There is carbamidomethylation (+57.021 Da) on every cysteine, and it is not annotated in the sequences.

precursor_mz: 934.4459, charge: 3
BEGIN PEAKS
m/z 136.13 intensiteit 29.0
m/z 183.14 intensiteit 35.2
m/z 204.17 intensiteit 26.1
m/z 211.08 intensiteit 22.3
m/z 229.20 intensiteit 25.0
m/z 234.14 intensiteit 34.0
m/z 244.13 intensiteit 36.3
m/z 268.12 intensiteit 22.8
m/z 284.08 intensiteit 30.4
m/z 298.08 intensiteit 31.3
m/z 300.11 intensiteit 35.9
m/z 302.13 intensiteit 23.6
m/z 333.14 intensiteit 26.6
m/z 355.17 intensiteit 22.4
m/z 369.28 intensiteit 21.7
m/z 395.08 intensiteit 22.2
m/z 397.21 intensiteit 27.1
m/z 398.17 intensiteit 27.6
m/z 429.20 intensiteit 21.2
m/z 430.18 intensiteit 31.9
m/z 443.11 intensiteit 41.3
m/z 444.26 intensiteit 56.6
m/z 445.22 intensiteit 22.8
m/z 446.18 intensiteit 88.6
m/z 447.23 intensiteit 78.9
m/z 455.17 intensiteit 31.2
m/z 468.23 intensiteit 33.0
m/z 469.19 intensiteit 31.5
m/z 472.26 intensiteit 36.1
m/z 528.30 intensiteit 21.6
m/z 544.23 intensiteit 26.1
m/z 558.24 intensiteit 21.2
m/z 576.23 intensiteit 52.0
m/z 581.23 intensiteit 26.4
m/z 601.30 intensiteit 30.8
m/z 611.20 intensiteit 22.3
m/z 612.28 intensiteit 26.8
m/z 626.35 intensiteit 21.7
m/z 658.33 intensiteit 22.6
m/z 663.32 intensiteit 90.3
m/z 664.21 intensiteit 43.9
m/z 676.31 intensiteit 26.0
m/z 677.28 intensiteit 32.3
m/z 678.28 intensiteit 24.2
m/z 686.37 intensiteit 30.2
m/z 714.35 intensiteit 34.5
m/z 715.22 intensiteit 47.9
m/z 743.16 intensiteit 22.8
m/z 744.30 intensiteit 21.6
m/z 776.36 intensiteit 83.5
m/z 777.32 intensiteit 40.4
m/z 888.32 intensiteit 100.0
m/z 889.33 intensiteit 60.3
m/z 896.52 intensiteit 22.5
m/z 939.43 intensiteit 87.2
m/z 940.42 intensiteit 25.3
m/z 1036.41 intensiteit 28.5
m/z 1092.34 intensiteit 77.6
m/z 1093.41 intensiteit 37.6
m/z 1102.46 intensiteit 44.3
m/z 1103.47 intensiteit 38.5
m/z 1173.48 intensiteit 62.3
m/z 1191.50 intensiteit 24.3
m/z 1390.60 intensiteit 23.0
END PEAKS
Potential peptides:
  LDSVEGLLLTAGNQGCAYYLSENEGK | 99%
PTMs: only the fixed ones | Formula: C120H189N31O44S | Calculated mass: 2800.3225 Da | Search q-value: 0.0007 | Observed mass: 2800.316 Da | Residues the ladder does not order: L1-D2, S3-E5, L8-Q14, G15-C16, G25-K26
Annotated peaks: 663.32 y6+, 939.43 y8+, 776.36 y7+, 447.23 y4+, 1173.48 y10+, 576.23 y5+, 1102.46 y9+, 664.21 y6+ isotope, 777.32 y7+ isotope, 1103.47 y9+ isotope, 714.35 b7+, 298.08 b3-H2O+, 601.30 b6+, 136.13 imm(Y), 398.17 b4-NH3+, 397.21 b4-H2O+, 333.14 y3+, 544.23 b5+, 204.17 y2+, 229.20 b2+, 1390.60 y12+, 211.08 b2-H2O+, 429.20 y4-H2O+, 558.24 y5-H2O+

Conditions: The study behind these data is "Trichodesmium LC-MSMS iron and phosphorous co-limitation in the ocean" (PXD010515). Sample organism: Trichodesmium erythraeum IMS101. Peptides were produced with trypsin as the protease. The mass spectrometer was Orbitrap Fusion. Expect fragment mass errors of up to 0.5 m/z.